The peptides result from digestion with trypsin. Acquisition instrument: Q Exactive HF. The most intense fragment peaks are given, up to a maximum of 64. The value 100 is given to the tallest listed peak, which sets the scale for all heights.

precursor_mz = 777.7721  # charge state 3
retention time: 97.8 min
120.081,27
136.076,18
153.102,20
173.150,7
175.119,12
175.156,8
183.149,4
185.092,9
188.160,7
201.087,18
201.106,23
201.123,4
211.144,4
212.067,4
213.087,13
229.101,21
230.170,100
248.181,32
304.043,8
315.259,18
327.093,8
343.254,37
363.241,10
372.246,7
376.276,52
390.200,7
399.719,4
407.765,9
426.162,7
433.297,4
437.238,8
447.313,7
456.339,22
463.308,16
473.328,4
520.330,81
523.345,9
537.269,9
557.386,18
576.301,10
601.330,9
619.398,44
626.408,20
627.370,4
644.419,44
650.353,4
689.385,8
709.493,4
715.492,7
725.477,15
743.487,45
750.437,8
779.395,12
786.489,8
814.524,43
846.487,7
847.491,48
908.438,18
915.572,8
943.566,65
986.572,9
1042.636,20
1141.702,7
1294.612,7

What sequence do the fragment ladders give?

Charge 3+ and m/z 777.7721 put the neutral mass of the precursor at 2330.294 Da.

y ladder, starting at 19.018 for water plus a proton, read from the C-terminus:
y1 376.276: +357.258 = K(+229.16)
y2 463.308: +87.032 = S
y3 520.330: +57.022 = G
y4 619.398: +99.068 = V
y5 750.437: +131.039 = M
y6 847.491: +97.054 = P
Intact peptide (MH+) less the final y ion: 1483.81 = an unread stretch

b fragments, read from the N-terminus, starting with one proton (1.007):
b1 343.254: +342.247 = L/I with the terminal +229.16
b2 456.339: +113.085 = L/I
b3 557.386: +101.047 = T
b4 644.419: +87.033 = S
b5 743.487: +99.068 = V
b6 814.524: +71.037 = A
b7 943.566: +129.042 = E
b8 1042.636: +99.070 = V
b9 1141.702: +99.066 = V

Joining the ladders at b 1141.702 and y 847.491: 343.12 = an unread stretch

Sequence with mass gaps: [TMT6plex]-LLTSVAEVV<gap 343.12>PMVGSK[TMT6plex]. L = Leu or Ile.

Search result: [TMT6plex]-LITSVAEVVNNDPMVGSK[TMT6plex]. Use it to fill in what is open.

343.12 = NND (calculated 343.113)
Total: 2330.292 Da calculated, 2330.294 Da from the precursor.

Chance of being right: 0.99
What each peak is: y1+ 376.276 | y2+ 463.308 | y3+ 520.330 | y4+ 619.398 | y5+ 750.437 | y6+ 847.491 | b1+ 343.254 | b2+ 456.339 | b3+ 557.386 | b4+ 644.419 | b5+ 743.487 | b6+ 814.524 | b7+ 943.566 | b8+ 1042.636 | b9+ 1141.702 | b4-H2O+ 626.408 | b5-H2O+ 725.477 | a1+ 315.259 | a5+ 715.492 | a7+ 915.572 | DP-CO internal 185.092 | AE internal 201.087 | PM-CO internal 201.106 | DP internal 213.087 | PM internal 229.101 | cleaved tag 230.170